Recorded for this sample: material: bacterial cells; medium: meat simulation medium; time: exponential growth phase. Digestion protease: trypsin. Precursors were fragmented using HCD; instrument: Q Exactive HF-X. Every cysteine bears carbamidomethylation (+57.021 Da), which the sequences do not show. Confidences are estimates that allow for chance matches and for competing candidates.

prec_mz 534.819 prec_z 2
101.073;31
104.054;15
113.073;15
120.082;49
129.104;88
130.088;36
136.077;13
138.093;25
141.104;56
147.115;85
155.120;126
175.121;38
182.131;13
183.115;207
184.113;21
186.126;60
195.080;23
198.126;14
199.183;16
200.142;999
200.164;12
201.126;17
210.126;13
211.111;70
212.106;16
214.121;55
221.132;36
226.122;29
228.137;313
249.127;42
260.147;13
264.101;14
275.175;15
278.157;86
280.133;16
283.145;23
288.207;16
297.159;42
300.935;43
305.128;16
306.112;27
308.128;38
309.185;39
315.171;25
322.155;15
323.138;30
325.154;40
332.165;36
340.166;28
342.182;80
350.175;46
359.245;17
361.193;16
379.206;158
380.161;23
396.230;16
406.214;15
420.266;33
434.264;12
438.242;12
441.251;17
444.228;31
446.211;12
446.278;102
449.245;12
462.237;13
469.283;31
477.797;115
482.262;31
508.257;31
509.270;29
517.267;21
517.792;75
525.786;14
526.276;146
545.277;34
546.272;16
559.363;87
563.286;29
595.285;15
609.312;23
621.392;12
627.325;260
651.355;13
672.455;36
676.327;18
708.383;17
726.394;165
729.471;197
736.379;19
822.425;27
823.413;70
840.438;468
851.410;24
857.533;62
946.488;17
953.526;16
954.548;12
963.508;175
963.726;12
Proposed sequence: NPQGLISALR (high)
Modified residues: none
Species: Carnobacterium maltaromaticum
Observed mass: 1067.623 Da
Peak labels:
mz,ion
729.471,y7
477.797,y9++
446.278,y4
559.363,y5
857.533,y8
175.121,y1
672.455,y6
420.266,y8-H2O++
101.073,imm. Q
469.283,y9-NH3++
323.138,b3-NH3
340.166,b3
195.080,b2-NH3
380.161,b4-NH3
184.113,a2
359.245,y3
288.207,y2
212.106,b2
322.155,b3-H2O
Apparently also in the isolation window: NLNVTFTMK/2 at m/z 534.29, with y1 147.115, b2 228.137, y2 278.157, b3 342.182, y3 379.206, b4 441.251, y4 526.276, y5 627.325, y6 726.394, y7 840.438, y8 953.526